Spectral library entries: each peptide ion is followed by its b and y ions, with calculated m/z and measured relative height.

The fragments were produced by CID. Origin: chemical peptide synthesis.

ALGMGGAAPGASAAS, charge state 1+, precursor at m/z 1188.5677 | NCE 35
335.156 <1> [y4]
406.193 <1> [y5]
430.212 <1> [b5]
463.215 <3> [y6]
487.233 <2> [b6]
558.270 <13> [b7]
560.267 <999> [y7]
629.308 <74> [b8]
631.305 <178> [y8]
702.342 <11> [y9]
726.360 <17> [b9]
759.363 <18> [y10]
783.382 <32> [b10]
816.385 <58> [y11]
854.419 <182> [b11]
941.451 <128> [b12]
947.425 <25> [y12]
1004.447 <146> [y13]
1012.488 <228> [b13]
1083.525 <486> [b14]
1117.531 <8> [y14]

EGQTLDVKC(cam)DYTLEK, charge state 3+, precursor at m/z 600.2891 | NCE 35
187.071 <2> [b2]
195.123 <1> [y3^2]
276.155 <12> [y2]
315.130 <7> [b3]
327.179 <6> [y5^2]
384.692 <9> [y6^2]
389.239 <12> [y3]
416.178 <4> [b4]
436.230 <2> [b8^2]
464.708 <16> [y7^2]
490.287 <38> [y4]
516.245 <6> [b9^2]
528.755 <239> [y8^2]
529.262 <239> [b5]
573.758 <22> [b10^2]
578.289 <258> [y9^2]
635.803 <999> [y10^2]
644.289 <20> [b6]
653.350 <54> [y5]
655.290 <7> [b11^2]
692.345 <313> [y11^2]
705.814 <3> [b12^2]
742.869 <370> [y12^2]
743.357 <370> [b7]
762.356 <3> [b13^2]
768.377 <52> [y6]
806.898 <27> [y13^2]
826.877 <6> [b14^2]
835.409 <16> [y14^2]
871.452 <2> [b8]
928.408 <47> [y7]
1031.483 <1> [b9]
1056.503 <1> [y8]
1155.571 <1> [y9]
1270.598 <1> [y10]

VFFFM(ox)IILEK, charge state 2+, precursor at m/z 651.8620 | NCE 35
247.144 <220> [b2]
276.155 <87> [y2]
308.207 <18> [y5^2]
389.239 <296> [y3]
394.213 <142> [b3]
502.324 <194> [y4]
528.794 <494> [y8^2]
541.281 <98> [b4]
602.328 <419> [y9^2]
688.316 <88> [b5]
762.443 <137> [y6]
801.400 <187> [b6]
909.511 <323> [y7]
914.484 <216> [b7]
1027.568 <144> [b8]
1056.580 <999> [y8]
1156.611 <199> [b9]
1203.648 <10> [y9]

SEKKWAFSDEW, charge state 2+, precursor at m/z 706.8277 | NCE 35
205.097 <56> [y1]
217.082 <58> [b2]
330.179 <11> [b5^2]
334.140 <153> [y2]
345.177 <60> [b3]
365.698 <3> [b6^2]
439.232 <22> [b7^2]
449.167 <73> [y3]
473.272 <195> [b4]
536.199 <168> [y4]
540.261 <432> [b9^2]
598.790 <999> [y9^2]
604.783 <884> [b10^2]
659.351 <398> [b5]
663.312 <75> [y10^2]
683.267 <288> [y5]
730.388 <410> [b6]
754.304 <94> [y6]
877.457 <577> [b7]
940.384 <160> [y7]
964.489 <177> [b8]
1068.479 <273> [y8]
1079.516 <560> [b9]
1196.573 <70> [y9]
1208.558 <162> [b10]
1325.616 <1> [y10]

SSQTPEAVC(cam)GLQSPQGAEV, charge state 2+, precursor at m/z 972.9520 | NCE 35
318.166 <7> [y3]
375.187 <30> [y4]
404.178 <399> [b4]
501.230 <14> [b5]
503.246 <96> [y5]
600.299 <999> [y6]
630.273 <119> [b6]
687.331 <522> [y7]
701.310 <164> [b7]
800.378 <842> [b8]
815.389 <322> [y8]
928.473 <110> [y9]
960.409 <284> [b9]
985.495 <183> [y10]
1017.431 <75> [b10]
1130.515 <476> [b11]
1145.526 <849> [y11]
1244.594 <306> [y12]
1258.573 <136> [b12]
1315.631 <208> [y13]
1345.605 <37> [b13]
1442.658 <133> [b14]
1444.674 <69> [y14]
1541.726 <511> [y15]
1570.717 <61> [b15]
1627.738 <28> [b16]
1642.774 <32> [y16]
1698.775 <13> [b17]

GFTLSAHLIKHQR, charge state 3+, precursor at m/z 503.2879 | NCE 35
175.119 <12> [y1]
205.097 <50> [b2]
220.622 <20> [y3^2]
303.178 <13> [y2]
306.145 <61> [b3]
341.211 <13> [y5^2]
357.682 <10> [b7^2]
397.753 <8> [y6^2]
414.224 <14> [b8^2]
419.229 <15> [b4]
440.236 <50> [y3]
466.283 <34> [y7^2]
470.766 <30> [b9^2]
506.261 <8> [b5]
534.814 <9> [b10^2]
545.317 <292> [y9^2]
568.331 <16> [y4]
577.298 <22> [b6]
601.859 <448> [y10^2]
603.343 <57> [b11^2]
652.383 <999> [y11^2]
667.372 <11> [b12^2]
681.415 <26> [y5]
714.357 <7> [b7]
725.917 <8> [y12^2]
794.500 <16> [y6]
827.441 <4> [b8]
940.525 <14> [b9]
1002.596 <1> [y8]
1068.620 <2> [b10]

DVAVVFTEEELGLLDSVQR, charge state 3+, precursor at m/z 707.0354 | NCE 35
215.103 <103> [b2]
245.143 <18> [y4^2]
286.140 <309> [b3]
302.656 <7> [y5^2]
303.178 <129> [y2]
359.198 <29> [y6^2]
385.208 <425> [b4]
402.246 <135> [y3]
415.740 <29> [y7^2]
444.251 <60> [y8^2]
484.277 <326> [b5]
489.278 <347> [y4]
500.793 <41> [y9^2]
565.314 <46> [y10^2]
604.305 <938> [y5]
629.836 <70> [y11^2]
631.345 <155> [b6]
694.357 <134> [y12^2]
717.389 <423> [y6]
732.393 <93> [b7]
744.881 <269> [y13^2]
818.415 <678> [y14^2]
830.473 <105> [y7]
861.435 <73> [b8]
867.949 <537> [y15^2]
887.495 <224> [y8]
917.483 <348> [y16^2]
953.002 <999> [y17^2]
990.478 <55> [b9]
1000.579 <74> [y9]
1002.536 <48> [y18^2]
1119.520 <92> [b10]
1129.621 <12> [y10]
1232.604 <107> [b11]
1258.664 <8> [y11]
1289.626 <246> [b12]
1387.706 <2> [y12]
1402.710 <133> [b13]
1515.794 <18> [b14]
1630.821 <7> [b15]
1816.922 <7> [b17]

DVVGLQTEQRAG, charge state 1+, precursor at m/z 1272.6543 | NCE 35
371.193 <2> [b4]
431.236 <72> [y4]
484.277 <8> [b5]
560.279 <6> [y5]
612.335 <5> [b6]
661.326 <12> [y6]
713.383 <6> [b7]
789.385 <12> [y7]
842.425 <8> [b8]
902.469 <16> [y8]
959.490 <30> [y9]
970.484 <7> [b9]
1058.559 <32> [y10]
1126.585 <118> [b10]
1157.627 <999> [y11]
1197.622 <55> [b11]

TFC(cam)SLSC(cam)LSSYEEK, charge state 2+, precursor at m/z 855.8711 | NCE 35
249.123 <11> [b2]
276.155 <31> [y2]
405.198 <110> [y3]
409.154 <46> [b3]
428.208 <3> [y7^2]
496.186 <24> [b4]
508.224 <13> [y8^2]
551.740 <5> [y9^2]
568.261 <155> [y4]
608.282 <10> [y10^2]
609.270 <80> [b5]
655.293 <371> [y5]
696.302 <54> [b6]
731.813 <745> [y12^2]
742.325 <572> [y6]
805.347 <30> [y13^2]
855.409 <2> [y7]
856.333 <1> [b7]
969.417 <111> [b8]
1015.440 <406> [y8]
1056.449 <104> [b9]
1102.472 <999> [y9]
1143.481 <32> [b10]
1215.556 <156> [y10]
1302.588 <258> [y11]
1306.544 <44> [b11]
1435.587 <49> [b12]
1462.619 <139> [y12]
1564.629 <51> [b13]

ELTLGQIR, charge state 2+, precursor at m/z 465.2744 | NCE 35
175.119 <124> [y1]
237.145 <3> [y4^2]
243.134 <93> [b2]
288.203 <371> [y2]
293.687 <233> [y5^2]
344.182 <253> [b3]
344.211 <253> [y6^2]
416.262 <120> [y3]
473.283 <999> [y4]
514.287 <25> [b5]
586.367 <403> [y5]
642.346 <21> [b6]
687.415 <686> [y6]
755.430 <30> [b7]
800.499 <20> [y7]

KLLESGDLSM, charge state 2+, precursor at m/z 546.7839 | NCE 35
237.090 <405> [y2]
242.186 <42> [b2]
286.176 <10> [b5^2]
350.174 <56> [y3]
355.270 <148> [b3]
372.200 <21> [b7^2]
472.258 <455> [b9^2]
484.313 <368> [b4]
522.223 <176> [y5]
571.345 <162> [b5]
609.255 <318> [y6]
628.366 <33> [b6]
738.297 <205> [y7]
743.393 <143> [b7]
851.382 <89> [y8]
856.477 <885> [b8]
943.509 <999> [b9]
964.466 <3> [y9]

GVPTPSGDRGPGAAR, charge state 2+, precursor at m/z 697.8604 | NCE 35
246.156 <20> [y2]
254.150 <59> [b3]
317.193 <20> [y3]
342.699 <329> [y7^2]
355.198 <38> [b4]
374.215 <59> [y4]
400.212 <35> [y8^2]
428.723 <26> [y9^2]
434.220 <29> [b9^2]
452.250 <52> [b5]
471.267 <164> [y5]
472.239 <29> [y10^2]
511.257 <94> [b11^2]
520.765 <252> [y11^2]
528.289 <608> [y6]
539.282 <19> [b6]
571.289 <42> [y12^2]
575.286 <13> [b13^2]
610.805 <270> [b14^2]
619.815 <999> [y13^2]
669.350 <246> [y14^2]
684.390 <562> [y7]
711.331 <85> [b8]
799.417 <34> [y8]
856.438 <31> [y9]
867.432 <184> [b9]
924.453 <50> [b10]
943.470 <11> [y10]
1021.506 <12> [b11]
1040.523 <78> [y11]
1078.528 <28> [b12]
1141.571 <20> [y12]
1149.565 <28> [b13]
1220.602 <307> [b14]
1238.624 <122> [y13]
1337.692 <3> [y14]